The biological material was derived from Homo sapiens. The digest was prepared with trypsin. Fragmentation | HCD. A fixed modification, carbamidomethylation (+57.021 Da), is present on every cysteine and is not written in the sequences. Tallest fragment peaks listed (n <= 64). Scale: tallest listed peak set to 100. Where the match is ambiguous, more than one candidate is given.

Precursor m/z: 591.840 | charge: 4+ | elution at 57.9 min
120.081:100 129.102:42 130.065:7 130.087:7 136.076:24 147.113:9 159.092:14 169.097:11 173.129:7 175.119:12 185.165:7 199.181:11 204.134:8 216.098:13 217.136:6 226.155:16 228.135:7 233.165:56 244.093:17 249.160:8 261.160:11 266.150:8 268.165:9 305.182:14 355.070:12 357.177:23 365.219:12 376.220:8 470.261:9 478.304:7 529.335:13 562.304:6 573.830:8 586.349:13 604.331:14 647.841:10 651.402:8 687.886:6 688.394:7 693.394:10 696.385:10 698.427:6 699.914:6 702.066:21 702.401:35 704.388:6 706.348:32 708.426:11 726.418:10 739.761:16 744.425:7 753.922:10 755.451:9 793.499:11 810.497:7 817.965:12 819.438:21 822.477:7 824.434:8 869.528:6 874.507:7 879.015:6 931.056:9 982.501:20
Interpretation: FLNELIKVLSPKYLGSWATGK 99%
Mods: none; Elemental formula: C113H178N26O29; Calculated mass: 2363.3253 Da; Bond coverage: 17 of 20; Protein: ADP-ribosylation factor-binding protein GGA2 (GGA2, Q9UJY4); Protein positions: 106-126; Taxon: Homo sapiens; Precursor neutral mass: 2363.331 Da; Residues whose order the peaks leave open: N3-E4, P11-K12, G15-S16
Annotated peaks: 147.113 y1+, 204.134 y2+, 305.182 y3+, 376.220 y4+, 562.304 y5+, 706.348 y7+, 819.438 y8+, 982.501 y9+, 604.331 y11++, 647.841 y12++, 704.388 y13++, 753.922 y14++, 817.965 y15++, 874.507 y16++, 931.056 y17++, 702.066 y19+++, 739.761 y20+++, 261.160 b2+, 129.102 y1-H2O+, 130.087 y1-NH3+, 233.165 a2+, 216.098 internal NE-CO, 226.155 internal PK, 228.135 internal LN, 244.093 internal NE, 357.177 internal LNE, 470.261 internal LNEL, 120.081 Imm-F, 136.076 Imm-Y, 159.092 Imm-W, 702.401 y19+++ iso1